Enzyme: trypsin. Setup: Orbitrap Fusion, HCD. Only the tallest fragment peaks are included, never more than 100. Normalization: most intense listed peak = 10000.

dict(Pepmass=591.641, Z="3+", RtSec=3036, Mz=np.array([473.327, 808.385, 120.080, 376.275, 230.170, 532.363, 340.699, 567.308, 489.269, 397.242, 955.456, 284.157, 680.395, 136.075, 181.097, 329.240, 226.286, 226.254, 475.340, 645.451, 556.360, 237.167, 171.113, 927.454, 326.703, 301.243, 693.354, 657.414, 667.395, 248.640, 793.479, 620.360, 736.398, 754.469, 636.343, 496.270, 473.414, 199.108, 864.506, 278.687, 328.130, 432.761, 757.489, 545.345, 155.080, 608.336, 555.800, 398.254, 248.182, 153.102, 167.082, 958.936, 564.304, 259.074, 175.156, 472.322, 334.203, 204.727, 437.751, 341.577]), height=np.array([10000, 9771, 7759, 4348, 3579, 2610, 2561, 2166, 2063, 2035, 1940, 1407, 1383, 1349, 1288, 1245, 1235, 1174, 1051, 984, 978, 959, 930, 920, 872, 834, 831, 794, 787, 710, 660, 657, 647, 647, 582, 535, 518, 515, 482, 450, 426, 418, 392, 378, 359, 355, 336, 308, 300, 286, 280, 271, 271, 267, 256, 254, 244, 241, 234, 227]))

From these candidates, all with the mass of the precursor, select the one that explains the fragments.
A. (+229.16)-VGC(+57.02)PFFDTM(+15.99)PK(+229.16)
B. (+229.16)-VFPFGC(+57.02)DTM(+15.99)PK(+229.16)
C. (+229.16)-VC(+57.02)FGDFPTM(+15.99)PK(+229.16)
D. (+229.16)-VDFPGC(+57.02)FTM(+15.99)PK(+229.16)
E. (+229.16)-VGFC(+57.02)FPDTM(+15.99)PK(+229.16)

Which one? C, (+229.16)-VC(+57.02)FGDFPTM(+15.99)PK(+229.16). Count of matched b and y ions: 5 for A, 5 for B, 10 for C, 5 for D and 6 for E.

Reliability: high
Explained peaks:
m/z 473.327: y2
m/z 808.385: b5
m/z 120.080: Imm-F
m/z 376.275: y1
m/z 230.170: whole tag
m/z 489.269: b2
m/z 955.456: b6
m/z 181.097: PT-H2O internal
m/z 329.240: b1
m/z 556.360: y3-CH4SO
m/z 237.167: y2++
m/z 171.113: PT-CO internal
m/z 927.454: a6
m/z 301.243: a1
m/z 693.354: b4
m/z 657.414: y4-CH4SO
m/z 620.360: y3
m/z 754.469: y5-CH4SO
m/z 636.343: b3
m/z 199.108: PT internal
m/z 608.336: a3